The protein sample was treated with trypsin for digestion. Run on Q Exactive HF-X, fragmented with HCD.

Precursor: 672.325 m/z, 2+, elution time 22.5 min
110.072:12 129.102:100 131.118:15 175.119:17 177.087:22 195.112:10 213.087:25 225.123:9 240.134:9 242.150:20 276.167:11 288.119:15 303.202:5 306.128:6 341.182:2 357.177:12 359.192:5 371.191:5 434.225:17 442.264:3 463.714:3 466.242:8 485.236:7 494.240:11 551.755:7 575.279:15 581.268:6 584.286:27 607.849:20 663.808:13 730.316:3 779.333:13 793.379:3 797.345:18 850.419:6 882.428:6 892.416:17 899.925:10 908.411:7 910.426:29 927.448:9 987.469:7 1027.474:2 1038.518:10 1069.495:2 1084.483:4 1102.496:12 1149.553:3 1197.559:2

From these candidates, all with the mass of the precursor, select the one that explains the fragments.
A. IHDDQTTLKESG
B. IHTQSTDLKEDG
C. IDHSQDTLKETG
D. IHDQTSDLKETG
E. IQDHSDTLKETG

Candidate E. For the b and y ions, the match counts are 0 for A, 0 for B, 8 for C, 9 for D and 15 for E.

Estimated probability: 0.99
Peak annotations: 910.43: b8, 584.29: b10++, 177.09: y2, 242.15: b2, 797.35: b7, 434.23: y4, 892.42: b8-H2O, 288.12: y3-H2O, 575.28: b10-H2O++, 663.81: prec-NH3++, 779.33: b7-H2O, 110.07: immonium H, 357.18: b3, 1102.50: y10, 494.24: b4, 1038.52: b9, 225.12: b2-NH3, 466.24: a4, 987.47: y9, 551.76: y10++, 485.24: y9-H2O++, 850.42: y8, 306.13: y3, 581.27: b5, 882.43: a8, 359.19: internal-KET, 1084.48: y10-H2O, 1149.55: b10-H2O, 341.18: internal-KET-H2O